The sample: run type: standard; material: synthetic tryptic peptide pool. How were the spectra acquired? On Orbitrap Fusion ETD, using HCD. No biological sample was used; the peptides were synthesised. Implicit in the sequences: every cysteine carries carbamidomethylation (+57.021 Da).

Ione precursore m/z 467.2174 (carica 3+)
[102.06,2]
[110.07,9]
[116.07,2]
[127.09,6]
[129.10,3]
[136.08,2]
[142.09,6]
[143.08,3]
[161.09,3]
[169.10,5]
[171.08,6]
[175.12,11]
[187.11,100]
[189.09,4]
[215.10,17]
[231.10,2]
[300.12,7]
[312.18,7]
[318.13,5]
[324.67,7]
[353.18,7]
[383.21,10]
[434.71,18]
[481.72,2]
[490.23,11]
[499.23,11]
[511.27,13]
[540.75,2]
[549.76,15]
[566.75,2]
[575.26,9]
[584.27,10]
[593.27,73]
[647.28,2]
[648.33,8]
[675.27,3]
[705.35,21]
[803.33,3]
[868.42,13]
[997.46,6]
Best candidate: DVSTEYGHQAHR 99%
PTMs: none
Calculated monoisotopic mass: 1398.6276 Da
Mass error: +1.9 ppm
Precursor neutral mass: 1398.630 Da
What each peak is:
mz,ion
102.06,immonium E
110.07,immonium H
136.08,immonium Y
161.09,int ST-CO
171.08,int ST-H2O
175.12,y1+
187.11,a2+
189.09,int ST
215.10,b2+
231.10,int TE
300.12,int STE-H2O
312.18,y2+
318.13,int STE
324.67,y5++
353.18,y6++
383.21,y3+
434.71,y7++
490.23,y8-H2O++
499.23,y8++
511.27,y4+
540.75,y9-H2O++
549.76,y9++
584.27,y10-H2O++
593.27,y10++
648.33,y5+
705.35,y6+
868.42,y7+
997.46,y8+